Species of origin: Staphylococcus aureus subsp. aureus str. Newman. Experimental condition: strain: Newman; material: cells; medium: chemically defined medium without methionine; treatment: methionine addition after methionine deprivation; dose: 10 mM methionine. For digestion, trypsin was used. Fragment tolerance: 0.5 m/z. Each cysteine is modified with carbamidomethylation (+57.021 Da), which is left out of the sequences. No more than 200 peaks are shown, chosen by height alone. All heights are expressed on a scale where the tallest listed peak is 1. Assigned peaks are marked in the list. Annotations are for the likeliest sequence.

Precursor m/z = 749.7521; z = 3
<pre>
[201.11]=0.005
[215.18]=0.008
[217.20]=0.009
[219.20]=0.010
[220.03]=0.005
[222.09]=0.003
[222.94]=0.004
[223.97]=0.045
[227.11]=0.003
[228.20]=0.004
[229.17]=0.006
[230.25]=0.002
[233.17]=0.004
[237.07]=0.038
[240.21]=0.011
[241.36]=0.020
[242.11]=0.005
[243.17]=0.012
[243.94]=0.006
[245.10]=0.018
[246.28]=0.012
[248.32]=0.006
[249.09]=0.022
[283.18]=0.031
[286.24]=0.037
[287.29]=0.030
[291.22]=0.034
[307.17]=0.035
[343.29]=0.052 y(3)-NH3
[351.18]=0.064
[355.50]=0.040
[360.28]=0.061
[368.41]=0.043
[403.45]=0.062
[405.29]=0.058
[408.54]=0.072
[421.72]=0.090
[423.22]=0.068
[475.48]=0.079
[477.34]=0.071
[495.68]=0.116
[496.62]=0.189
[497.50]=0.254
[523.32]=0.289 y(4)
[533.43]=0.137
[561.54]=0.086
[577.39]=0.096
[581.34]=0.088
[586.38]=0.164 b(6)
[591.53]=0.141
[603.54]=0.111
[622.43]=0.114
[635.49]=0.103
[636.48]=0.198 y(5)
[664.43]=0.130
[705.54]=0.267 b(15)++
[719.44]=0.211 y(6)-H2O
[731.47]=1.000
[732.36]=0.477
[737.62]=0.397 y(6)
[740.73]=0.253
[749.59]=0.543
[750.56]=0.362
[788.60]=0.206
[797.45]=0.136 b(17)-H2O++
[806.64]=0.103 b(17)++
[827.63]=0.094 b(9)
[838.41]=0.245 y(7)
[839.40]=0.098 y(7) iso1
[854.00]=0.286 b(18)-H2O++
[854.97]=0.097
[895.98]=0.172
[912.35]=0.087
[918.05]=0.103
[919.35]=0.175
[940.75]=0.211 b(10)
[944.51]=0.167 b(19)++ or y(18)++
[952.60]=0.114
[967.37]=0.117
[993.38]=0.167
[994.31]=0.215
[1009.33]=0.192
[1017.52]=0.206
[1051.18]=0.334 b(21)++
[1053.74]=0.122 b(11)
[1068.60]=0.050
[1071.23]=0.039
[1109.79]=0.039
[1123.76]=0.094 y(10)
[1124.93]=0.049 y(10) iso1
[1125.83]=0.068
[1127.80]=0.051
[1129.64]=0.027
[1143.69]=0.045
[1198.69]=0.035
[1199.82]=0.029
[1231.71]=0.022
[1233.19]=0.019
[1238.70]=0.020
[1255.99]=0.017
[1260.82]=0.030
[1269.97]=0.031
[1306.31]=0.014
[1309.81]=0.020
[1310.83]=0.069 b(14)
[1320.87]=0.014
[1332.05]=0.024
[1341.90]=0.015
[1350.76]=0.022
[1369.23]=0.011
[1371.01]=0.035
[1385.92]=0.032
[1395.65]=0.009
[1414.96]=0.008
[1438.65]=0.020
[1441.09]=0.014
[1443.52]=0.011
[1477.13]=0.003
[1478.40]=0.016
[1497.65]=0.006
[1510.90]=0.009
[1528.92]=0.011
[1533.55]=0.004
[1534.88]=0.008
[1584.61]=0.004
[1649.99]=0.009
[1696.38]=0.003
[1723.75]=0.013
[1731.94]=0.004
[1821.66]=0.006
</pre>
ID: AGACLIIAGLIAEGVTTIYNVK
Estimated confidence: 0.99
Elemental formula: C101H171N25O30S | Calculated mass: 2246.2344 Da | Error: +0.0 ppm | Backbone bonds with an ion: 11 of 21 | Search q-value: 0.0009 | Protein match: UDP-N-acetylglucosamine 1-carboxyvinyltransferase 2 (murA2, P65456) | Precursor neutral mass: 2246.234 Da | Order not fixed by the main ion series: A1-I6, I7-G9, E13-G14, Y19-V21